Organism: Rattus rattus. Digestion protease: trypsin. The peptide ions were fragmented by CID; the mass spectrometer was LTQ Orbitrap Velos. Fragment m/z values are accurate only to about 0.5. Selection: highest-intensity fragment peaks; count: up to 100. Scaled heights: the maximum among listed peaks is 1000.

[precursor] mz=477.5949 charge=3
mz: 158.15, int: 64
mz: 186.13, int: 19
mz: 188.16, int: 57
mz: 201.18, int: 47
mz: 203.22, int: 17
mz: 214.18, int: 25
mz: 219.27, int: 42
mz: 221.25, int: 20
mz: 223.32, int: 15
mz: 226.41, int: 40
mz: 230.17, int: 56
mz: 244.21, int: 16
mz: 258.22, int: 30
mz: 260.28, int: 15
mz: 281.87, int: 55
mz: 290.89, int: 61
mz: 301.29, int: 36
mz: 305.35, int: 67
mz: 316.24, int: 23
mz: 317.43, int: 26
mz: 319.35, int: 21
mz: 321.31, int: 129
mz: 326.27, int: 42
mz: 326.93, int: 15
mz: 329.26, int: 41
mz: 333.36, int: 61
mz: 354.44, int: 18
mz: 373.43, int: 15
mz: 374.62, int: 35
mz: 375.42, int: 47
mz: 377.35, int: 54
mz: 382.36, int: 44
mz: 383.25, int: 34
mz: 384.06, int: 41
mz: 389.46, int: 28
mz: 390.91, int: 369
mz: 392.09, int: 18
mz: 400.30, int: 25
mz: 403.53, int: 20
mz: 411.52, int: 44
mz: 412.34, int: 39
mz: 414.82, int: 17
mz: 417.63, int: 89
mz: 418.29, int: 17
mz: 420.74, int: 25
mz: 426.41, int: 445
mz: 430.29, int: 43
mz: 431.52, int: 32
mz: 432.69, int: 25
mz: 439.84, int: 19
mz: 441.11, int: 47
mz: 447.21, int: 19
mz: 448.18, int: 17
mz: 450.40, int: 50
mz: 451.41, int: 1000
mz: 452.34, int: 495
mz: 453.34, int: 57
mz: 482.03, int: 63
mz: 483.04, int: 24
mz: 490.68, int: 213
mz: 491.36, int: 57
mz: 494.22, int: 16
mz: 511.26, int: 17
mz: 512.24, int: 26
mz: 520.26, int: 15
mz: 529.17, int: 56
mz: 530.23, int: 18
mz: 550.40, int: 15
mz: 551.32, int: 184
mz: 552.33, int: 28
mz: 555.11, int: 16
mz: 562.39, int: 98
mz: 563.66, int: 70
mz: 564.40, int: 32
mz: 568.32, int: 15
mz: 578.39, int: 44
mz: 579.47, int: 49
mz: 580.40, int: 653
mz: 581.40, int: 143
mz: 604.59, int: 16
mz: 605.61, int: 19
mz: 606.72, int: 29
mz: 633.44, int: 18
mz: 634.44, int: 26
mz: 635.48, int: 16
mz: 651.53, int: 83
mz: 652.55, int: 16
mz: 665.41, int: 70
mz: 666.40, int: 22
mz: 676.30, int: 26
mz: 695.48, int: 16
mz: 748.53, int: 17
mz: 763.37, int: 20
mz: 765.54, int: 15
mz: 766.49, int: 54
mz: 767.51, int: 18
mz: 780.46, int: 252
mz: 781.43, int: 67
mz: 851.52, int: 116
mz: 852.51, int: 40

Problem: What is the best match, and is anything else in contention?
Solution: [+304.2054]-M[+15.9949]VNDAEK[+304.2054]
Certainty: 0.98

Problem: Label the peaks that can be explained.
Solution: 451.41 y1 +K[+304.2054], 580.40 y2 +E, 651.53 y3 +A, 766.49 y4 +D, 551.32 b2 +[+304.2054]-M[+15.9949]V, 665.41 b3 +N, 780.46 b4 +D, 390.91 b4(2+), 851.52 b5 +A, 426.41 b5(2+), 562.39 y2-H2O, 634.44 y3-NH3, 490.68 y6(2+) or b6(2+), 552.33 b2 M+1, 581.40 y2 M+1, 652.55 y3 M+1, 666.40 b3 M+1, 767.51 y4 M+1, 781.43 b4 M+1, 852.51 b5 M+1

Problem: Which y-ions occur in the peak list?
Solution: y1, y2, y3 and y4.

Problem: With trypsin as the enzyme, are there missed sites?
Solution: No, none.

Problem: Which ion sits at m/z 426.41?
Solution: Ion: b5(2+). m/z: 426.41. Corresponds to the first 5 residues (MVNDA), charge 2+.

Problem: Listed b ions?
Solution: b2, b3, b4 and b5.